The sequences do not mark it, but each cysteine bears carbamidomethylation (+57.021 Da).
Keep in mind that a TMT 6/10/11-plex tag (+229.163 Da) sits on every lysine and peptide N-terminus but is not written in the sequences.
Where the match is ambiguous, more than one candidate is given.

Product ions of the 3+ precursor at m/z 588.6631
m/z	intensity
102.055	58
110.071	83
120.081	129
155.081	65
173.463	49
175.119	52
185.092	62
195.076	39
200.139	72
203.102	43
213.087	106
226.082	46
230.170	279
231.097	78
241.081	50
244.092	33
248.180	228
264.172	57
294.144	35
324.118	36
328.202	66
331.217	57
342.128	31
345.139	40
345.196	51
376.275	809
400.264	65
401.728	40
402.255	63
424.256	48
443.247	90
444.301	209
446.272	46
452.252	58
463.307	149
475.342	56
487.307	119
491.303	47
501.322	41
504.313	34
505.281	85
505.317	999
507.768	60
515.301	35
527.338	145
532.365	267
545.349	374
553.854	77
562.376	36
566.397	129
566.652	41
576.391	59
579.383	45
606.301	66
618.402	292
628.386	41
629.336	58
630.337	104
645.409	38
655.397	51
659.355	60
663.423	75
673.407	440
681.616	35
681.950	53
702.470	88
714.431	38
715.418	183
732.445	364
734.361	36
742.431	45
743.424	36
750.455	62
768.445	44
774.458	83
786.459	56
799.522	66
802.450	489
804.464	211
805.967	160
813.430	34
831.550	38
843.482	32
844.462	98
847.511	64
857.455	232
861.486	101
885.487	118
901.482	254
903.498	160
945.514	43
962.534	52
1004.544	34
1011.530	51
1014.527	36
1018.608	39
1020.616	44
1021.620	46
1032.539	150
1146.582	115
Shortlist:
1) TLTQETENLEK	99%
PTMs: only the fixed ones | Elemental formula: C70[13C]8H132N16[15N]2O27 | Monoisotopic mass: 1762.9718 Da | Precursor error: -2.5 ppm | Bonds covered: 10 of 10 | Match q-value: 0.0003 | Organism: Chaetomium thermophilum
Marked peaks:
mz,ion
376.28,y1 +K
505.32,y2 +E
618.40,y3 +L
732.45,y4 +N
861.49,y5 +E
962.53,y6 +T
331.22,b1 +T
444.30,b2 +L
545.35,b3 +T
673.41,b4 +Q
802.45,b5 +E
903.50,b6 +T
1032.54,b7 +E
1146.58,b8 +N
487.31,y2-H2O
714.43,y4-H2O
715.42,y4-NH3
843.48,y5-H2O
844.46,y5-NH3
945.51,y6-NH3
527.34,b3-H2O
655.40,b4-H2O
885.49,b6-H2O
1014.53,b7-H2O
645.41,a4
774.46,a5
1004.54,a7
203.10,internal ET-CO
213.09,internal ET-H2O
226.08,internal EN-H2O
231.10,internal ET
244.09,internal EN
345.14,internal TEN
102.06,imm E
230.17,intact tag

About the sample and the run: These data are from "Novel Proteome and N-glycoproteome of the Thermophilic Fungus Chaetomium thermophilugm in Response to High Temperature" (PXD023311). The origin of the sample is Thermochaetoides thermophila. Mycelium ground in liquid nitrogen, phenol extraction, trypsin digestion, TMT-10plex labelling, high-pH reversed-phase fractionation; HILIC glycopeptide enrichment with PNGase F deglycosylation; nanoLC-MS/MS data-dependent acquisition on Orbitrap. Recorded for this sample: strain: CGMCC 3.17990; material: mycelium; medium: CCM medium; time: 3 days growth; temperature: 30, 50 and 55 °C mixed in one TMT set; fraction: 6. Protein cleavage by trypsin. The instrument in this experiment was Q Exactive Plus; ions were fragmented by HCD.